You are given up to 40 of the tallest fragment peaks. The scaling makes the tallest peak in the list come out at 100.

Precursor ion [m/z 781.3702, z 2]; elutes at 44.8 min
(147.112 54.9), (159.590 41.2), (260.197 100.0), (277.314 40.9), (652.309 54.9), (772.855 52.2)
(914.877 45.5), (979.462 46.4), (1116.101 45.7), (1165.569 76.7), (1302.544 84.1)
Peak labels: y1 (147.112); y2 (260.197); y9 (979.462); y11 (1165.569); b13 (1302.544); p-NH3 2+ (772.855)
Top candidate: TGTHSVDSDSLSDIK (prob. 0.90)
Calculated mass: 1560.7267 Da
Precursor mass error: -0.6 ppm
Bonds covered: 4 of 14
Source protein: 2-succinyl-5-enolpyruvyl-6-hydroxy-3-cyclohexene-1-carboxylate synthase (menD, A0ABN3ZD85)
Location: 199-213
Species: Bacillus atrophaeus

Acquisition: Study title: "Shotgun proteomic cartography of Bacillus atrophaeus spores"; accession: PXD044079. Biological source: Bacillus atrophaeus ATCC 9372. Conditions of this sample: strain: ATCC 9372; material: spores; extract: SDS-PAGE single band, trypsin digest. Proteins were subjected to digestion with trypsin. Run on Q Exactive HF.